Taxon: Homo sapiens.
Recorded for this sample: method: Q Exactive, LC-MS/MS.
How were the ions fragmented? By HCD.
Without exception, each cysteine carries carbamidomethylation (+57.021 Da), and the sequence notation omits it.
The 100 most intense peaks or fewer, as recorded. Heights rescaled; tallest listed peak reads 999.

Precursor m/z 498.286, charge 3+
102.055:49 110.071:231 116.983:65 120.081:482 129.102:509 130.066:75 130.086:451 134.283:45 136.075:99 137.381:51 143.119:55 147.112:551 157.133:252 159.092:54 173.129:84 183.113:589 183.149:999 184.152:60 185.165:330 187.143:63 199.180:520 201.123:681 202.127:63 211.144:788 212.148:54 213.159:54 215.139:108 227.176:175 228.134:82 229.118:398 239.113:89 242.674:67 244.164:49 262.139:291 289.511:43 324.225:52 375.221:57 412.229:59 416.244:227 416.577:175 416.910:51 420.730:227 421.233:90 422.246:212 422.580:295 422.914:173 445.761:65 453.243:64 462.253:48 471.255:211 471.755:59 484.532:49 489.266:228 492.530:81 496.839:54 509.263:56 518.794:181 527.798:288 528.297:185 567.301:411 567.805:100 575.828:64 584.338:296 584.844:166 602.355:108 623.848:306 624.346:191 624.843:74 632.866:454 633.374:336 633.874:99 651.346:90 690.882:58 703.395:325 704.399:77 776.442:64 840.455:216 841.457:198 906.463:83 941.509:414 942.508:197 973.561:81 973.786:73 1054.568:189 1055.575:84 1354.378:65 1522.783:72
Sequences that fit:
  LDPLITHTLNLDK [0.99]
Modified residues: none; Explained intensity: 66%; Taxon: Homo sapiens; Measured neutral mass: 1491.836 Da; Residues whose order the peaks leave open: L1-D2
Fragment matches:
| m/z | ion |
|---|---|
| 110.071 | imm. H |
| 129.102 | y1-18 |
| 130.086 | y1-17 |
| 147.112 | y1 |
| 183.149 | internal PL-28 |
| 184.152 | internal PL-28 M+1 |
| 187.143 | internal IT-28 |
| 199.180 | internal LI-28 |
| 201.123 | a2 |
| 202.127 | a2 M+1 |
| 211.144 | internal PL |
| 212.148 | internal PL M+1 |
| 215.139 | internal IT |
| 227.176 | internal LI |
| 228.134 | internal LN |
| 229.118 | b2 |
| 239.113 | internal TH |
| 262.139 | y2 |
| 324.225 | internal PLI |
| 375.221 | y3 |
| 420.730 | y7(2+) |
| 421.233 | y7(2+) M+1 |
| 422.246 | y11(3+) |
| 422.580 | y11(3+) M+1 |
| 422.914 | y11(3+) M+2 |
| 453.243 | internal ITHT |
| 462.253 | y8-18(2+) |
| 471.255 | y8(2+) |
| 471.755 | y8(2+) M+1 |
| 489.266 | y4 |
| 518.794 | y9-18(2+) |
| 527.798 | y9(2+) |
| 528.297 | y9(2+) M+1 |
| 575.828 | y10-17(2+) |
| 584.338 | y10(2+) |
| 584.844 | y10(2+) M+1 |
| 602.355 | y5 |
| 632.866 | y11(2+) |
| 703.395 | y6 |
| 704.399 | y6 M+1 |
| 840.455 | y7 |
| 841.457 | y7 M+1 |
| 941.509 | y8 |
| 942.508 | y8 M+1 |